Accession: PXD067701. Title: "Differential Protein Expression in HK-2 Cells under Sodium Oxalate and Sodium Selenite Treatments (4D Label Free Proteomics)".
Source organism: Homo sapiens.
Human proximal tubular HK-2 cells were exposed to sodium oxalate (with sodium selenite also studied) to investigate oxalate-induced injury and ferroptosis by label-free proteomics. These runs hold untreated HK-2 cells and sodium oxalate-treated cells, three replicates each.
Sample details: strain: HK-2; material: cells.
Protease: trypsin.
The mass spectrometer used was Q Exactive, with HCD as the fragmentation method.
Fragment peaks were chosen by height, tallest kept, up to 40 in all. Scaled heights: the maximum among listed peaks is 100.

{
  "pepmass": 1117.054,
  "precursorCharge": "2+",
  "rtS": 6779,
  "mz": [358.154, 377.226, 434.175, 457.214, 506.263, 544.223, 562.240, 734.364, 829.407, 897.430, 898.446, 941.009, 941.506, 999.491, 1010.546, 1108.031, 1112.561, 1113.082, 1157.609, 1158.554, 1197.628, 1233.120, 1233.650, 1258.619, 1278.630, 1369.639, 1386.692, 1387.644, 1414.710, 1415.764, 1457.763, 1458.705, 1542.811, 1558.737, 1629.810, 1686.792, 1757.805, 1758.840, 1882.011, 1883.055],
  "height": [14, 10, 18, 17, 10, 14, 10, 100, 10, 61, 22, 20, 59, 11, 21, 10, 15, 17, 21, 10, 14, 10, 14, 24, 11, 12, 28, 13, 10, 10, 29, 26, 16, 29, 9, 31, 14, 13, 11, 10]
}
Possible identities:
  ISGSMAGATAQTFIYPMEVMK, probability 0.90
PTMs: none
Formula: C98H157N23O30S3
Matched intensity: 44%
Bond coverage: 9 of 20
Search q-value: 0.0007
Organism: Homo sapiens
Observed mass: 2232.093 Da
Termini: one end was not made by the enzyme
Residues the ladder does not order: I1-A6, T9-A10, T12-I14, P16-M17, V19-K21
Fragment assignments:
* 377.23 = y3
* 457.21 = int(PMEV)
* 506.26 = y4
* 734.36 = y6
* 829.41 = b10-H2O
* 897.43 = y7
* 1108.03 = precursor-H2O²⁺
* 1258.62 = y10
* 1369.64 = y11-NH3
* 1386.69 = y11
* 1558.74 = y13
* 1629.81 = y14
* 1686.79 = y15